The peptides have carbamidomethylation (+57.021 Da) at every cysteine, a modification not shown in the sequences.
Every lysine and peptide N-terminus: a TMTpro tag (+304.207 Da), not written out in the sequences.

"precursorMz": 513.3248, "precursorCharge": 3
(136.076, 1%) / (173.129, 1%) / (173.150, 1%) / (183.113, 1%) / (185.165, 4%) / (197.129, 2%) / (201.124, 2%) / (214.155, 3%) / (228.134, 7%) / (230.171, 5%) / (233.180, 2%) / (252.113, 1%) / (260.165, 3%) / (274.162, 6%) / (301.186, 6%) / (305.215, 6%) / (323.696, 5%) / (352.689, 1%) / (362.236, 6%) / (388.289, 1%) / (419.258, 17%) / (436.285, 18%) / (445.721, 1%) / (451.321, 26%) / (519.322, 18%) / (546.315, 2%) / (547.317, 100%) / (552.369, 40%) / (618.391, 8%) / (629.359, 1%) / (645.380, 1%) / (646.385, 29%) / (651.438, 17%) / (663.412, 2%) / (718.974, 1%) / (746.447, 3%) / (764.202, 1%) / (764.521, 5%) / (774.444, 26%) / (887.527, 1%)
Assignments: 173.129 (internal-VT-CO) | 183.113 (internal-VT-H2O) | 201.124 (internal-VT) | 228.134 (internal-QV) | 305.215 (intact tag) | 362.236 (b1) | 419.258 (b2) | 451.321 (y1) | 519.322 (a3) | 547.317 (b3) | 552.369 (y2) | 618.391 (a4) | 629.359 (b4-NH3) | 646.385 (b4) | 651.438 (y3) | 746.447 (a5) | 764.521 (y4) | 774.444 (b5) | 887.527 (b6)
First choice: GGQVQIVTK
P(correct): 0.99
Mods: only the fixed ones; Elemental formula: C56[13C]14H122N14[15N]4O19; Monoisotopic mass: 1536.9485 Da; Share of listed intensity explained: 82%; Backbone bonds with an ion: 8 of 8; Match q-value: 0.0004; Order taken from the database: none

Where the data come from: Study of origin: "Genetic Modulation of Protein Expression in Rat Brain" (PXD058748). Sample organism: Rattus norvegicus. The sample: material: whole brain. Protein digestion was performed with trypsin. MS2 spectra: HCD, acquired on Orbitrap Fusion.